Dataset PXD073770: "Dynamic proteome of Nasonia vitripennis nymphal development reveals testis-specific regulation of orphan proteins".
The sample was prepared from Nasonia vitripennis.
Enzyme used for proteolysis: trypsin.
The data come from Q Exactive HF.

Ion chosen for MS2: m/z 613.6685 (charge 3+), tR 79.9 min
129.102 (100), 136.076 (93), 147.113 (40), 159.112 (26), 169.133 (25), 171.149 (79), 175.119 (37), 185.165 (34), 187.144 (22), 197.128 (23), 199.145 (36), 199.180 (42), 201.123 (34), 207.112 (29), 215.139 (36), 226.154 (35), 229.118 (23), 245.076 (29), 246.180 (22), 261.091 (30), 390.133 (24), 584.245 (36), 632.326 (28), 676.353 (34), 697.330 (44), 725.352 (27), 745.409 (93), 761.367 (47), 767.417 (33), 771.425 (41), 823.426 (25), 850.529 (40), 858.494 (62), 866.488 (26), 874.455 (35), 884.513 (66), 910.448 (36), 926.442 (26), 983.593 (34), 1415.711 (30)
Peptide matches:
1) VVPKPVMDVIEEELNK | 90%
PTMs: none; Theoretical neutral mass: 1837.9859 Da; Explained intensity: 27%; Cleavages seen: 7 of 15; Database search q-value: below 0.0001; Precursor neutral mass: 1837.984 Da
Assigned peaks: y1-H2O at 129.102, y1 at 147.113, a2 at 171.149, b2 at 199.145, y5 at 632.326, y6 at 761.367, b8 at 866.488, y7 at 874.455, y12 at 1415.711
Probably mixed in: LTLKAEDLVLGDVVEVK (3+), giving b2 at 215.139, y2 at 246.180, y7 at 745.409, b7 at 771.425, y8 at 858.494, b8 at 884.513